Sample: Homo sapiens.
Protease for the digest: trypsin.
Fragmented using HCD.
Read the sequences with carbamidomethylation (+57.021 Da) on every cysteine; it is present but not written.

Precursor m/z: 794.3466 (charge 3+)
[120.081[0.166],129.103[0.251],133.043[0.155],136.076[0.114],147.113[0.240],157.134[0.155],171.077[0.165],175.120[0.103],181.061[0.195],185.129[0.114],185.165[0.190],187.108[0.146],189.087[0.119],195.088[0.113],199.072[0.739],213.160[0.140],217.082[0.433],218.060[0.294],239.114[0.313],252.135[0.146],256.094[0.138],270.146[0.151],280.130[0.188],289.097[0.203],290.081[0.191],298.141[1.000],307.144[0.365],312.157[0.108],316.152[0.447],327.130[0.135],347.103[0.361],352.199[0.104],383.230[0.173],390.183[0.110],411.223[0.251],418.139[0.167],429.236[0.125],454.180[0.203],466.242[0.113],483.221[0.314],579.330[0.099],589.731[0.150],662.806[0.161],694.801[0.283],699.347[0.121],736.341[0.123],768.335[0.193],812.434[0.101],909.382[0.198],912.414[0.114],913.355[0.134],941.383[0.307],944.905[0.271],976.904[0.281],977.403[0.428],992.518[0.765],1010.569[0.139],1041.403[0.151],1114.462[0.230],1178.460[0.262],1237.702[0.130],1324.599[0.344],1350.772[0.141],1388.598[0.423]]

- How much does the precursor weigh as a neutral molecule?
  2380.018 Da, i.e. (m/z − 1.00728) × 3.

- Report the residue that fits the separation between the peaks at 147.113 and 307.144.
  Gap: 160.031 | Match: cysteine (C) with carbamidomethylation | Residue mass: 160.031

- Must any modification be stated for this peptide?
  Yes. Modification(s): oxidation on M18.

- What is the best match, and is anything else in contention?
  #1 ESVLAGCEFPLHQENSEM(+15.99)CK (0.99)

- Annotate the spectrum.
  298.14 → b3-H2O
199.07 → b2-H2O
316.15 → b3
217.08 → b2
977.40 → y8-CH4SO
1388.60 → y11
307.14 → y2
347.10 → internal GCE
1324.60 → y11-CH4SO
941.38 → y15²⁺
218.06 → internal GC
694.80 → y11²⁺
976.90 → y16²⁺
944.91 → y16-CH4SO²⁺
1178.46 → y9
411.22 → b4-H2O
129.10 → y1-H2O
147.11 → y1
1114.46 → y9-CH4SO
454.18 → y3
289.10 → internal AGC
909.38 → y15-CH4SO²⁺
768.34 → y12²⁺
290.08 → internal CE
185.17 → internal VL-CO
418.14 → internal AGCE
120.08 → Imm-F
662.81 → y11-CH4SO²⁺
157.13 → internal LA-CO
133.04 → Imm-C(cam)
1041.40 → y8
589.73 → y9²⁺
187.11 → internal SV
213.16 → internal VL
429.24 → b4
736.34 → y12-CH4SO²⁺
189.09 → a2
185.13 → internal LA
390.18 → y3-CH4SO

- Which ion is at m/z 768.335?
  m/z 768.335: y12²⁺, the last 12 residues (FPLHQENSEMCK), charge 2+.